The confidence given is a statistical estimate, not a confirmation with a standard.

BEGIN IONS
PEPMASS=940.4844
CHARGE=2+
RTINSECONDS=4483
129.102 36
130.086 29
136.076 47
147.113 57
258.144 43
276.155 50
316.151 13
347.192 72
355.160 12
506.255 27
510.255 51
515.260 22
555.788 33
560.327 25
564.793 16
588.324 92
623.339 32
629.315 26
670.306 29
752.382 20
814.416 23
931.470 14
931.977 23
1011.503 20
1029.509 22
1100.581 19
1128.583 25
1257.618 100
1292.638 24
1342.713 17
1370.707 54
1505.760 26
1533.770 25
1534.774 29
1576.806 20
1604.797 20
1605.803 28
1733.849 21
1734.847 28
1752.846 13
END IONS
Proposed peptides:
1. (cam)-RFNIPEQSVELYAEK (outside chance)
What each peak is: 129.102: y1-H2O; 130.086: y1-NH3; 136.076: imm Y; 147.113: y1; 258.144: y2-H2O; 276.155: y2; 316.151: int SVE; 347.192: y3; 355.160: int PEQ; 506.255: b8-H2O++; 510.255: y4; 515.260: b8++; 555.788: b9-H2O++; 560.327: a4; 564.793: b9++; 588.324: b4; 623.339: y5; 629.315: b10++; 670.306: int PEQSVE; 752.382: y6; 814.416: b6; 931.470: parent-H2O++; 931.977: parent-H2O++ M+1; 1011.503: b8-H2O; 1029.509: b8; 1100.581: a9; 1128.583: b9; 1257.618: b10; 1292.638: y11; 1342.713: a11; 1370.707: b11; 1533.770: b12; 1534.774: b12 M+1; 1576.806: a13; 1604.797: b13; 1605.803: b13 M+1; 1733.849: b14; 1734.847: b14 M+1

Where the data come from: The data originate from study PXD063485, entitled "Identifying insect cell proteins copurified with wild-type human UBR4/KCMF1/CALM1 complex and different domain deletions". Organism of origin: Trichoplusia ni. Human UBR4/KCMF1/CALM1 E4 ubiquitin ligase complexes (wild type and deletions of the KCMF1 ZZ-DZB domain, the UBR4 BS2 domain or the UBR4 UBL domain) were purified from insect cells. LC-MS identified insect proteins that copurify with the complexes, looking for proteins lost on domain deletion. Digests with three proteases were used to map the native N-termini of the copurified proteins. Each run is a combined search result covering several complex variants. The sample: strain: High Five cells; material: purified recombinant human UBR4/KCMF1/CALM1 complex with copurified insect proteins; extract: HisTrap affinity and size-exclusion purification. Digest: trypsin. Instrument: Orbitrap Exploris 480, HCD.